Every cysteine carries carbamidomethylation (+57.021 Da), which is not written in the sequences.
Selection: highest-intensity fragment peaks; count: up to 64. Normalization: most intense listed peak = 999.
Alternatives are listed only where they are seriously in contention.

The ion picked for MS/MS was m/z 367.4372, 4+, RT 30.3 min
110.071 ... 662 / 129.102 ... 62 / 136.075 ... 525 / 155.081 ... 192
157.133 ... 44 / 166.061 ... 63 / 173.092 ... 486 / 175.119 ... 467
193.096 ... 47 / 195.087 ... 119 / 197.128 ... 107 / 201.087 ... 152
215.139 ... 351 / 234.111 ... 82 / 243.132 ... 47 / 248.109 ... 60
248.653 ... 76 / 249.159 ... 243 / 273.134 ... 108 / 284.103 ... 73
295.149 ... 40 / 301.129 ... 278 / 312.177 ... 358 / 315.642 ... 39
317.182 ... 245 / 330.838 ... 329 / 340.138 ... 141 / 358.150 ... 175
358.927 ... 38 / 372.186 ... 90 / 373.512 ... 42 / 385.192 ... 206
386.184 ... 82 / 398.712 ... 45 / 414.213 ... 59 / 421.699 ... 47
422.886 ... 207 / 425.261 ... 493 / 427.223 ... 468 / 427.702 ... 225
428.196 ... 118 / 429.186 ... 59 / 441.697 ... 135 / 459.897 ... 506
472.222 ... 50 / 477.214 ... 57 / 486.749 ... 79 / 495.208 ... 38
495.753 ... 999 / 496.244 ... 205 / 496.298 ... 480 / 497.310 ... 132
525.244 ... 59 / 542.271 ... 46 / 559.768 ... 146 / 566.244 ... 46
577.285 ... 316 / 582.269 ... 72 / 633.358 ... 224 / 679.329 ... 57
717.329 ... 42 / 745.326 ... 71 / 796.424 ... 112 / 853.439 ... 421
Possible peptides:
* AELYHGYHAIHR	0.99
Mods: none
Molecular formula: C67H95N21O17
Cleavages seen: 10 of 11
Organism: Homo sapiens
Precursor neutral mass: 1465.720 Da
Order taken from the database: A1-E2
Fragment annotation: 110.071 = imm(H) | 136.075 = imm(Y) | 173.092 = a2 | 175.119 = y1 | 195.087 = internal-HG | 201.087 = b2 | 215.139 = internal-EL-CO | 243.132 = internal-EL | 248.653 = y4++ | 273.134 = internal-YH-CO | 295.149 = y2-NH3 | 301.129 = internal-YH | 312.177 = y2 | 317.182 = y5++ | 330.838 = y8+++ | 358.150 = internal-YHG | 385.192 = y9+++ | 398.712 = y6++ | 414.213 = internal-LYH | 422.886 = y10+++ | 425.261 = y3 | 427.223 = y7++ | 429.186 = internal-GYHA | 477.214 = b8-H2O++ | 495.208 = internal-HGYH | 495.753 = y8++ | 496.298 = y4 | 577.285 = y9++ | 633.358 = y5 | 796.424 = y6 | 853.439 = y7

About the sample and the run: Sample: Homo sapiens. Fragmentation technique: HCD.